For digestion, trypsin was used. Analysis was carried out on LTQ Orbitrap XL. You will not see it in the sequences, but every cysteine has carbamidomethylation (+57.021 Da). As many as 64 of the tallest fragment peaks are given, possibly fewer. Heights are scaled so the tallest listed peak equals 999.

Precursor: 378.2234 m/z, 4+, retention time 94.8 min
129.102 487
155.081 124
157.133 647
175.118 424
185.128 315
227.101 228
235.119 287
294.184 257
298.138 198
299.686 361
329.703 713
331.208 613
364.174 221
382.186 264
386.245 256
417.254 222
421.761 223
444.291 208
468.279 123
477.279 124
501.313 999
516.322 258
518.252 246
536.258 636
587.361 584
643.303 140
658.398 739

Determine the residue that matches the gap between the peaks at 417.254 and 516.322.
Measured gap 99.068 versus residue mass 99.068: a match to valine (V).

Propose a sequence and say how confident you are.
1. KLPEAEALAAVNKR (prob. 0.99)

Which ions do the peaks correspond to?
y1 175.118, y5^2+ 294.184, internal PEA 298.138, y6^2+ 329.703, y7^2+ 386.245, y3 417.254, y8^2+ 421.761, b4 468.279, y9-H2O^2+ 477.279, y4 516.322, y5 587.361, y6 658.398
Probable co-eluting peptide: HPFPGPGLGVR [z=3] - b2 235.119, y3 331.208, b3 382.186, y4 444.291, y5 501.313, b5 536.258